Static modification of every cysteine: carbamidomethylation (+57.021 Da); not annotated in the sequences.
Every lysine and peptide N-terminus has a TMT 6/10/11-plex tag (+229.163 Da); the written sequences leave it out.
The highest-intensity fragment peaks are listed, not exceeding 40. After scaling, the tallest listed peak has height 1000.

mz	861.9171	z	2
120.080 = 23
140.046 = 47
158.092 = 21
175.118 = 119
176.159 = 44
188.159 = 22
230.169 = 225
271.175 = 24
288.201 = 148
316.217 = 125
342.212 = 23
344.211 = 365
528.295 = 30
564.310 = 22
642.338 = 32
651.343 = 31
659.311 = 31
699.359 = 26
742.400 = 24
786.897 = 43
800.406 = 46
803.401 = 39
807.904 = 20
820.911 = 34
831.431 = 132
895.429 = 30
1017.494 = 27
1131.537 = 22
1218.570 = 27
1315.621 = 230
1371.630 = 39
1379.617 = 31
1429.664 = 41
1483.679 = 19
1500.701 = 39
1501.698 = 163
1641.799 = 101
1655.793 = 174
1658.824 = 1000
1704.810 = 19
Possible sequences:
1. NPSNGEPM(+15.99)SFELR (0.99)
Modifications: oxidation on M8; Molecular formula: C70[13C]4H116N19[15N]O25S; Mass error: -2.9 ppm; Explained intensity: 47%; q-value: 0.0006; Protein: Uncharacterized protein (NEMVEDRAFT_v1g246962, A7SRM2); Position in protein: 189-201; Taxon: Nematostella vectensis; Observed mass: 1721.820 Da
Peak labels: 175.12 = y1, 288.20 = y2, 564.31 = y4, 651.34 = y5, 895.43 = y7, 1379.62 = y12, 344.21 = b1, 528.30 = b3, 642.34 = b4, 699.36 = b5, 158.09 = y1-NH3, 271.18 = y2-NH3, 831.43 = y7-CH4SO, 1017.49 = y9-CH4SO, 1131.54 = y10-CH4SO, 1218.57 = y11-CH4SO, 1315.62 = y12-CH4SO, 1371.63 = b11-CH4SO, 316.22 = a1, 120.08 = Imm-F, 230.17 = tag ion

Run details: Organism: Nematostella vectensis. Experimental condition: material: decellularized mesoglea (extracellular matrix). Enzyme: trypsin. The instrument used was Q Exactive.